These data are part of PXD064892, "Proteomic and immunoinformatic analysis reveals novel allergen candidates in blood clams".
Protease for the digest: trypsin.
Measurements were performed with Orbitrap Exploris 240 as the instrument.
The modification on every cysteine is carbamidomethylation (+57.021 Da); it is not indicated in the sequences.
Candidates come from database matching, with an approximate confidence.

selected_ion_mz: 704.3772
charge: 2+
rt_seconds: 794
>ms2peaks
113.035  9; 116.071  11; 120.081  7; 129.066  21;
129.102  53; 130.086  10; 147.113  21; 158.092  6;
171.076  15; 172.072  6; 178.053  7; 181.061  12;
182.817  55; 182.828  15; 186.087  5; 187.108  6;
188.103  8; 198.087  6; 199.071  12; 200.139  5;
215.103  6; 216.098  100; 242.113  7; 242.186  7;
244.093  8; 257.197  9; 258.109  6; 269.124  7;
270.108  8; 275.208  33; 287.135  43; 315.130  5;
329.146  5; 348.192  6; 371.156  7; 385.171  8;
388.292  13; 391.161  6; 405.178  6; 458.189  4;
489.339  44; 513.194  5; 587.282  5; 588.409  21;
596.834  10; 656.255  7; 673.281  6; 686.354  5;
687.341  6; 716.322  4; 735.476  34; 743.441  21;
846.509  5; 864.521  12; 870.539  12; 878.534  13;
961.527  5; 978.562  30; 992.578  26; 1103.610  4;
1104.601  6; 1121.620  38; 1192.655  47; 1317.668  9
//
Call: TNAE[Methyl]NEFVTIKK - 80%; else TNAENE[Methyl]FVTIKK - 10%
Ions assigned for the first candidate: y1 = 147.11; y2 = 275.21; y3 = 388.29; y4 = 489.34; y5 = 588.41; y6 = 735.48; y7 = 864.52; y8 = 978.56; y9 = 1121.62; y10 = 1192.66; y10++ = 596.83; b2 = 216.10; b3 = 287.14; b6 = 673.28; y1-H2O = 129.10; y1-NH3 = 130.09; y2-H2O = 257.20; y7-H2O = 846.51; y8-NH3 = 961.53; y9-H2O = 1103.61; y9-NH3 = 1104.60; b2-H2O = 198.09; b2-NH3 = 199.07; b3-H2O = 269.12; b3-NH3 = 270.11; b6-NH3 = 656.26; a2 = 188.10; internal-NA-CO = 158.09; internal-NA = 186.09; internal-AE[Methyl]-CO = 187.11; internal-AE[Methyl] = 215.10; internal-IK = 242.19; internal-NE = 244.09; internal-E[Methyl]N = 258.11; internal-NAE[Methyl] = 329.15; internal-FVT = 348.19; internal-NEF = 391.16; internal-AE[Methyl]NE = 458.19; Imm-F = 120.08